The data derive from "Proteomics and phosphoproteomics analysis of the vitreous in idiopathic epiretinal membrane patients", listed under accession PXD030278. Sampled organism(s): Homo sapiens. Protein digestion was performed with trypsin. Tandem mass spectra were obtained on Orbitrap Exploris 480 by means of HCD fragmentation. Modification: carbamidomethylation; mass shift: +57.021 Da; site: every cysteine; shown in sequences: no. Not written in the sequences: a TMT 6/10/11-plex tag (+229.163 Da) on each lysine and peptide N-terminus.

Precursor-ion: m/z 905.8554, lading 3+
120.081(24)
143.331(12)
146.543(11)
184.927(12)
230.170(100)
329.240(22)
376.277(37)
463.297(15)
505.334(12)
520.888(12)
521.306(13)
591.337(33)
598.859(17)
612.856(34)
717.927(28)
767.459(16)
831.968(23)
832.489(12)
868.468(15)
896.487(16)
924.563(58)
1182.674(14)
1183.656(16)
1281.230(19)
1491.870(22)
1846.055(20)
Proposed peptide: VFDEFKPLVEEPQN[-17.0265]LIK
Est. probability: 0.45
Other candidates: VFDEFKPLVEEPQ[-17.0265]NLIK, 0.30
The doubt is over which residue is modified.
Peak labels for the leading candidate:
120.081(24) <Imm-F>
143.331(12) <none>
146.543(11) <none>
184.927(12) <none>
230.170(100) <cleaved tag>
329.240(22) <b1>
376.277(37) <y1>
463.297(15) <none>
505.334(12) <FK internal>
520.888(12) <none>
521.306(13) <none>
591.337(33) <b3>
598.859(17) <none>
612.856(34) <b6²⁺>
717.927(28) <b8²⁺>
767.459(16) <b9²⁺>
831.968(23) <none>
832.489(12) <none>
868.468(15) <none>
896.487(16) <none>
924.563(58) <y6>
1182.674(14) <y8>
1183.656(16) <none>
1281.230(19) <none>
1491.870(22) <y11>
1846.055(20) <none>